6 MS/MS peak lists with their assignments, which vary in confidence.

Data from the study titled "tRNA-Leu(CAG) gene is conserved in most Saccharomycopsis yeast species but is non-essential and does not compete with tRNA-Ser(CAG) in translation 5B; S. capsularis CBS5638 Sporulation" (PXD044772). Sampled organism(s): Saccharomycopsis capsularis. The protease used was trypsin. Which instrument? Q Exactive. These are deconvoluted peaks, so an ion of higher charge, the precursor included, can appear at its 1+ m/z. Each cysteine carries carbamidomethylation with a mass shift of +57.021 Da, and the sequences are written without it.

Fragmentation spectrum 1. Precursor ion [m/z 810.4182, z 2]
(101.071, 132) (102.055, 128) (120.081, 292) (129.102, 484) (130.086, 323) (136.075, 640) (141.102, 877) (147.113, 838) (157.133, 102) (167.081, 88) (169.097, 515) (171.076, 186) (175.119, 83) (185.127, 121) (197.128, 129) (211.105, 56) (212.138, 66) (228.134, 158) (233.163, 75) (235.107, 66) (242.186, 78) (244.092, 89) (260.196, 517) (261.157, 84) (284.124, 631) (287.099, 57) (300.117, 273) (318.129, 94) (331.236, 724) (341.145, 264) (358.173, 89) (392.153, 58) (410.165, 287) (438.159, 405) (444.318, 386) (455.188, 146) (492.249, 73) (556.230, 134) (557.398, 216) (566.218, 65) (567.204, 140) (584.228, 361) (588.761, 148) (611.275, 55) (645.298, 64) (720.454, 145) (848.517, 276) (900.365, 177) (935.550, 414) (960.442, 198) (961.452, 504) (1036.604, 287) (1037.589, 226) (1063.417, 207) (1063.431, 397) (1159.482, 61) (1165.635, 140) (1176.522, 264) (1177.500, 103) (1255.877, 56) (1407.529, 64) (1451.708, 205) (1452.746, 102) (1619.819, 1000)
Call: PADGNETSAAYLVALK [tentative]; alternatively PADGNETSAAYVLALK [tentative]
The order of two neighbouring residues is in doubt.
Observed mass: 1618.822 Da
Peak annotations, taking the likeliest candidate:
E immonium	102.055
y1-H2O	129.102
y1-NH3	130.086
Y immonium	136.075
a2	141.102
y1	147.113
internal AL-CO	157.133
b2	169.097
internal AL	185.127
internal AY	235.107
y2-H2O	242.186
internal NE	244.092
y2	260.196
b3	284.124
internal DGN	287.099
internal ETS-H2O	300.117
internal ETS	318.129
y3	331.236
b4	341.145
b5-NH3	438.159
b5	455.188
b6-H2O	566.218
b6-NH3	567.204
b6	584.228
y8	848.517
y9	935.550
y10	1036.604
y11	1165.635
parent	1619.819

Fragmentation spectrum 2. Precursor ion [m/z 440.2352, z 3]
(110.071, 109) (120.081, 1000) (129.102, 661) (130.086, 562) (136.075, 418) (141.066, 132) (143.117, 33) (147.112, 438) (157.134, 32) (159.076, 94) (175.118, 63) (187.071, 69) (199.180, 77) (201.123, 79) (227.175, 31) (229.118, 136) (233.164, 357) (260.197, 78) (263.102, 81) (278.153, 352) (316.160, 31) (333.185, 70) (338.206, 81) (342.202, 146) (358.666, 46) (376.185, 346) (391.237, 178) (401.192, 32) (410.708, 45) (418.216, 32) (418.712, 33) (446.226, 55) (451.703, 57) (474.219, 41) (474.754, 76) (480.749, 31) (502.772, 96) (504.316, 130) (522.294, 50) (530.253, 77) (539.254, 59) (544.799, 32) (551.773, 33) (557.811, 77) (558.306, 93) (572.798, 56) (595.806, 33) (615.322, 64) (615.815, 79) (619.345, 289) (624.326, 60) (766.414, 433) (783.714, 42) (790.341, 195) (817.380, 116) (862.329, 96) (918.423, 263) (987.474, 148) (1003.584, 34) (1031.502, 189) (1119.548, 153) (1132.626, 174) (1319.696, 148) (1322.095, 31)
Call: ADAILPPETLLK with a calcium ion in place of two protons (+37.947 Da); the site is not settled [fairly confident]
Source protein: Ribosomal 60S subunit protein L7A (DASC09_000330, A0AAV5QD89)
Observed mass: 1317.684 Da
Peak annotations:
y1-H2O	129.102
y1-NH3	130.086
y1	147.112
a2	159.076
b2	187.071
y2	260.197
y7++	418.216
y8++	474.754
y9-H2O++	522.294
y10-H2O++	557.811
y10-NH3++	558.306
y11-H2O++	615.322
y11-NH3++	615.815
y11++	624.326
y10	1132.626

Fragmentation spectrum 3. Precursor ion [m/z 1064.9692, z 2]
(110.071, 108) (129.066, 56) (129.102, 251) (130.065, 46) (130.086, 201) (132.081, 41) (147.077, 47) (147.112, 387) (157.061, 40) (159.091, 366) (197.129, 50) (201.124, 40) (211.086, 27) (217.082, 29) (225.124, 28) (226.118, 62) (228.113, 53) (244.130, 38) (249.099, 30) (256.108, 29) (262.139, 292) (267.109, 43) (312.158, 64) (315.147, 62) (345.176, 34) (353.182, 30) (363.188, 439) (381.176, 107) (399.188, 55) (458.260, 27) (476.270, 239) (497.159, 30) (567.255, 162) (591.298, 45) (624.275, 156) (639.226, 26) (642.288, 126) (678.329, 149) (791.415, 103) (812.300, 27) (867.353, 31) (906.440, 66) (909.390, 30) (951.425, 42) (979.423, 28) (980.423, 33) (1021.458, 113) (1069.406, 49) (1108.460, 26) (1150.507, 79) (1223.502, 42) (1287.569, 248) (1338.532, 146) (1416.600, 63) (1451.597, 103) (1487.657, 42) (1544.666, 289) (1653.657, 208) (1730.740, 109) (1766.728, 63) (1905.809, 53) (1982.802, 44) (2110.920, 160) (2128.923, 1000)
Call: QLSVWGADNDDDISDITDK with a sodium ion in place of a proton (+21.982 Da) (unlocalised) [fairly confident]
Source protein: Sphingolipid long chain base-responsive protein PIL1 (DASC09_023700, A0AAV5QL15)
Observed mass: 2127.924 Da
Peak annotations:
internal GA	129.066
y1-H2O	129.102
y1-NH3	130.086
y1	147.112
W immonium	159.091
internal LS	201.124
internal TD	217.082
b2-NH3	225.124
y2-H2O	244.130
y2	262.139
b3-NH3	312.158
y3-H2O	345.176
y3	363.188
y4-H2O	458.260
y4	476.270
y5	591.298
y6	678.329
y7	791.415
y8	906.440
y9	1021.458
b10	1108.460
b11	1223.502
b12	1338.532
b13	1451.597
b15	1653.657
b16	1766.728
b18	1982.802
parent	2128.923

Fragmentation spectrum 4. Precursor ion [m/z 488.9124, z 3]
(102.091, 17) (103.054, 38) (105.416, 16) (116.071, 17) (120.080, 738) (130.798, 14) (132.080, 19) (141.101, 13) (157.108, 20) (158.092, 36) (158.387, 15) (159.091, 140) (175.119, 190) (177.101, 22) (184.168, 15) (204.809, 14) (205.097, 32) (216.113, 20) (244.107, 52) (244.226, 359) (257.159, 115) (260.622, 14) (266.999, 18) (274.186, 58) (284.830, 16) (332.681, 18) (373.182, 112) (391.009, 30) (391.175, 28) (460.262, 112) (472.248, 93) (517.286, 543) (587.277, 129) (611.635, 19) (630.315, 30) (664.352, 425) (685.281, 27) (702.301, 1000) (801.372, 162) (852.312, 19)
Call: unidentified
Observed mass: 1463.715 Da

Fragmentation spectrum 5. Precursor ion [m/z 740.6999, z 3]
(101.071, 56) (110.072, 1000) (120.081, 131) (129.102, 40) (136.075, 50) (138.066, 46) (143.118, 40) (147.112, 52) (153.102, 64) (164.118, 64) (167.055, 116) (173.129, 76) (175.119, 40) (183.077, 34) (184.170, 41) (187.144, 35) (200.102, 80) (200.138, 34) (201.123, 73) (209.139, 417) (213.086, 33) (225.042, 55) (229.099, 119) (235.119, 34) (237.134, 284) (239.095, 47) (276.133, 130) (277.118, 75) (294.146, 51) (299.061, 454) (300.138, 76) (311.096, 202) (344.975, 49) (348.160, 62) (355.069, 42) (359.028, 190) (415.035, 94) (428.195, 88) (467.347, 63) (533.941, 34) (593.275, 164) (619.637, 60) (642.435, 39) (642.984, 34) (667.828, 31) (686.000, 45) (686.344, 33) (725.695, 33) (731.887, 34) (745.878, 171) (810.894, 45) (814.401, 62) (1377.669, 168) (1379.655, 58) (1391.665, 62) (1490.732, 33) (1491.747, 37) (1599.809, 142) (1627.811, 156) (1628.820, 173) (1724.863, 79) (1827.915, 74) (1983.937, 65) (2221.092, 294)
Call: HVEELIDRSPSNLHPMAQF [leaning]
Observed mass: 2219.078 Da
Peak annotations:
Q immonium	101.071
H immonium	110.072
F immonium	120.081
internal AQ	200.102
a2	209.139
internal PM	229.099
internal HP	235.119
b2	237.134
y2-H2O	276.133
y2-NH3	277.118
y2	294.146
internal PMA	300.138
b3-H2O	348.160
internal PMAQ	428.195
y5	593.275
b13++	745.878
b14++	814.401
b12	1377.669
b13	1490.732
b13 13C	1491.747
a14	1599.809
b14	1627.811
b14 13C	1628.820
b15	1724.863
y17	1983.937

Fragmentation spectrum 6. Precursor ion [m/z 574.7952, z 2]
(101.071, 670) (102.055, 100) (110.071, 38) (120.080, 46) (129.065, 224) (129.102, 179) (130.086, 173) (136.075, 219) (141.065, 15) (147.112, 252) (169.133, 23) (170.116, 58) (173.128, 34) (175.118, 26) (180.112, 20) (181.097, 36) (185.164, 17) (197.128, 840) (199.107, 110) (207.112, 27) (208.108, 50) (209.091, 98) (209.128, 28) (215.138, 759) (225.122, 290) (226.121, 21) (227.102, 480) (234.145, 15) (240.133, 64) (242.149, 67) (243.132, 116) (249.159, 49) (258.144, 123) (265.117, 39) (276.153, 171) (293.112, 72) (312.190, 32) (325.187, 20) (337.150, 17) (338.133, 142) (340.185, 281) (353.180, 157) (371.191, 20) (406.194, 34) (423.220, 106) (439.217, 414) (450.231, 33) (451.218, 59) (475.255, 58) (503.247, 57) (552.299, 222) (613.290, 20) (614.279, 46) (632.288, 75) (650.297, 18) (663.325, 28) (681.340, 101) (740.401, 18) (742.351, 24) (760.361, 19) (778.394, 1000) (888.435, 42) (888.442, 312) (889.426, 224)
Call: unknown
Observed mass: 1147.576 Da